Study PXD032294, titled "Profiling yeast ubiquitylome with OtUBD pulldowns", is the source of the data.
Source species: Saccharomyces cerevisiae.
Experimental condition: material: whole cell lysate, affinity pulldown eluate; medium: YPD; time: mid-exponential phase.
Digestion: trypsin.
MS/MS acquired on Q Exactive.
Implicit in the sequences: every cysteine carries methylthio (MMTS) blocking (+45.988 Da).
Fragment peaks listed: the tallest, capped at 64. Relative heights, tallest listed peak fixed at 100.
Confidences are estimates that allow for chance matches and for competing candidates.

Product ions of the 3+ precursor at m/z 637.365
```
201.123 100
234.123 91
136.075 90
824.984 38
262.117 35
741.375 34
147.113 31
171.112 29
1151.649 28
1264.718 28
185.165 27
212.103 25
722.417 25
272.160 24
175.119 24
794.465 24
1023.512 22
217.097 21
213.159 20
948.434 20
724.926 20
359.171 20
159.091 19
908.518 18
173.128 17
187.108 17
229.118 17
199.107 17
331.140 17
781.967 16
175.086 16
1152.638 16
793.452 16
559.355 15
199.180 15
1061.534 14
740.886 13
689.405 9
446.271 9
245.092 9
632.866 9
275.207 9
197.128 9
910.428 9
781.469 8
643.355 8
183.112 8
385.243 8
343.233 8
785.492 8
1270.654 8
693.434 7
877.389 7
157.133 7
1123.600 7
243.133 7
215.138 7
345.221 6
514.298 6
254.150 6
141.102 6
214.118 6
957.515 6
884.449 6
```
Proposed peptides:
1. NFSLAIIDKNTGLTFKK, probability 99%
Modified residues: none | Formula: C88H144N22O25 | Calculated monoisotopic mass: 1909.0673 Da | Bonds covered: 11 of 16 | From protein: Proteasome subunit beta type-7 (PRE4, P30657) | Organism: Saccharomyces cerevisiae | Neutral mass: 1909.073 Da
Annotation: {"y1": 147.113, "a2": 234.123, "b2-NH3": 245.092, "SLA-H2O internal": 254.150, "b2": 262.117, "SLA internal": 272.160, "y2": 275.207, "b3-H2O": 331.140, "SLAI internal": 385.243, "y11 2+": 632.866, "y12 2+": 689.405, "y6": 693.434, "y13 2+": 724.926, "y14 2+": 781.469, "y7": 794.465, "y15 2+": 824.984, "y8": 908.518, "y10": 1151.649, "y11": 1264.718}